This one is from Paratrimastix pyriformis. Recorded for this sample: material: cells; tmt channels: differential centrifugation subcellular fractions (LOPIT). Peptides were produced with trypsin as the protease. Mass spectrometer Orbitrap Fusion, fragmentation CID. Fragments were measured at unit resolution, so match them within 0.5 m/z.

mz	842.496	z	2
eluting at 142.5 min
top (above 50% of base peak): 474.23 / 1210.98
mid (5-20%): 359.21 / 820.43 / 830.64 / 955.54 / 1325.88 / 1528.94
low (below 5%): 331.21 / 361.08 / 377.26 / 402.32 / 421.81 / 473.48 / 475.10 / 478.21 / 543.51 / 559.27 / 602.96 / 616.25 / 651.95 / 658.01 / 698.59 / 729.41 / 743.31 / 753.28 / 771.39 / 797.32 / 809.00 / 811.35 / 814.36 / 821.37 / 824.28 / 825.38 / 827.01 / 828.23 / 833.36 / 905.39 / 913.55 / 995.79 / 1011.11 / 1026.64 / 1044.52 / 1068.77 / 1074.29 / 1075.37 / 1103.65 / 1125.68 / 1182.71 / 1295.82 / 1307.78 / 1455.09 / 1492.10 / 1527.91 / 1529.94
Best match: [TMT6plex]-EDPSLALLGGLTLR (prob. 0.99)
Molecular formula: C72[13C]4H131N18[15N]O23; Bond coverage: 6 of 13; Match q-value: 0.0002; From protein: F-box domain-containing protein (PAPYR_8922, A0ABQ8U9N6); Species: Paratrimastix pyriformis
Annotation:
- y6, 616.25
- y7, 729.41
- y9, 913.55
- y10, 1026.64
- y12, 1210.98
- y13, 1325.88
- b1, 359.21
- b2, 474.23
- b5, 771.39
- b7, 955.54
- b8, 1068.77
- a1, 331.21
- b2 M+1, 475.10